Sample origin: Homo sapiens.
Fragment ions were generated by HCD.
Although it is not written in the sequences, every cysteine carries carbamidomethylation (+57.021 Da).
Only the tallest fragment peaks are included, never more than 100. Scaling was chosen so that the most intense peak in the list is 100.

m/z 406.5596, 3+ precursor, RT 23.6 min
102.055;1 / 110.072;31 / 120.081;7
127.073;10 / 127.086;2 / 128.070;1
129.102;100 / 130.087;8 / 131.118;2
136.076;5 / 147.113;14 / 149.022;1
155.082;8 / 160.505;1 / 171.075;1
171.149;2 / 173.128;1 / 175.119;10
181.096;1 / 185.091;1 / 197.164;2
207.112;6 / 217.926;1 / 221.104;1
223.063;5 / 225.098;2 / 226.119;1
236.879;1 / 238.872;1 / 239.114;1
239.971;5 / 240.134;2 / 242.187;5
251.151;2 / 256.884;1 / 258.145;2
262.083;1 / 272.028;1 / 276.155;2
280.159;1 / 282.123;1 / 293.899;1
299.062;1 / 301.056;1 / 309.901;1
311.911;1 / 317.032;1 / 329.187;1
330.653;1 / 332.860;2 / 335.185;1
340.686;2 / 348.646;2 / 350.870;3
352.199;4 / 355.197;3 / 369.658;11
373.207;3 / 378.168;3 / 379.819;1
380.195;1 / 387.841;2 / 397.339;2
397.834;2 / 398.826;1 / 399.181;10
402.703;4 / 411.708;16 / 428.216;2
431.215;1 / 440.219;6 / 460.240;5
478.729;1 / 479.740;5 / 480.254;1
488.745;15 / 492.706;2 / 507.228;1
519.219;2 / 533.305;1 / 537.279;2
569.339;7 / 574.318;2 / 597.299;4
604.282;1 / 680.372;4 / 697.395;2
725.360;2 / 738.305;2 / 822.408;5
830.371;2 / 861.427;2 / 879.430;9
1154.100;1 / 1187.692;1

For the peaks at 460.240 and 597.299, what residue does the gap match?
For a gap of 137.059, the match is histidine (H), with residue mass 137.059.

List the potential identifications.
LKPGPGAHSPEK - firm

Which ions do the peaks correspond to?
129.102 [y1-18]; 110.072 [immonium H]; 411.708 [y8^2+]; 488.745 [y10^2+]; 147.113 [y1]; 879.430 [y9]; 130.087 [y1-17]; 440.219 [y9^2+]; 822.408 [y8]; 460.240 [y4]; 242.187 [b2]; 479.740 [y10-18^2+]; 597.299 [y5]; 402.703 [y8-18^2+]; 373.207 [y3]; 355.197 [y3-18]; 725.360 [y7]; 258.145 [y2-18]; 276.155 [y2]; 861.427 [y9-18]; 431.215 [y9-18^2+]; 102.055 [immonium E]; 380.195 [internal PGPGA]; 226.119 [internal PGA]; 533.305 [b6-17]

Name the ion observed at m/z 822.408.
m/z 822.408, ion y8, the last 8 residues (PGAHSPEK), charge 1+.

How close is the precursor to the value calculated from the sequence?
Referenced to the computed m/z of 406.5594, the error is +0.5 ppm.

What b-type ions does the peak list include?
b2.